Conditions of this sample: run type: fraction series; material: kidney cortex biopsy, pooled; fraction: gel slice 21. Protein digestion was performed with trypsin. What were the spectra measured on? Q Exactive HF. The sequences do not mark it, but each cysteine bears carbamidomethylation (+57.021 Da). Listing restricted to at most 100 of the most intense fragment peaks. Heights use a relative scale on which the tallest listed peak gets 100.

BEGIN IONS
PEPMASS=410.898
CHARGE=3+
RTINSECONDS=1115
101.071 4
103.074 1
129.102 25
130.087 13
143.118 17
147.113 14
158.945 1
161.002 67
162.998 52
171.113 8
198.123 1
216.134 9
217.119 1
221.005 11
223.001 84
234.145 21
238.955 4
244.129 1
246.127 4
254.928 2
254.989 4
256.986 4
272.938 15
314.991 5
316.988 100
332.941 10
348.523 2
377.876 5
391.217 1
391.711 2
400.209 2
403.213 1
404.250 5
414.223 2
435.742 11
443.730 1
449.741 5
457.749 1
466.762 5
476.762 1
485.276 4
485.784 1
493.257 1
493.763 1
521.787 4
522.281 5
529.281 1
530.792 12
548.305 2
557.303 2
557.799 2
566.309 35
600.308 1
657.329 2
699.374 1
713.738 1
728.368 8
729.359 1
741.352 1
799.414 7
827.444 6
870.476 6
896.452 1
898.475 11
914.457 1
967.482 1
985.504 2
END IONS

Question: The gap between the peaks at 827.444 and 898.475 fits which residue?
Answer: The spacing comes out at 71.031. That corresponds to alanine (A), residue mass 71.037.

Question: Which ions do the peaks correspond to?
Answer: y_1 147.11, y_2 234.15, y_4 404.25, y_8++ 466.76, y_9++ 530.79, y_10++ 566.31, y_10+++ 377.88, b_2 171.11, b_7 827.44, b_7++ 414.22, b_8 898.48, b_8++ 449.74, y_1-H2O 129.10, y_1-NH3 130.09, y_2-H2O 216.13, y_2-NH3 217.12, y_9-H2O++ 521.79, y_9-NH3++ 522.28, y_10-H2O++ 557.30, y_10-NH3++ 557.80, a_2 143.12, a_8 870.48, imm(Q) 101.07

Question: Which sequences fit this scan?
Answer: VAQKREDAVSK, 99%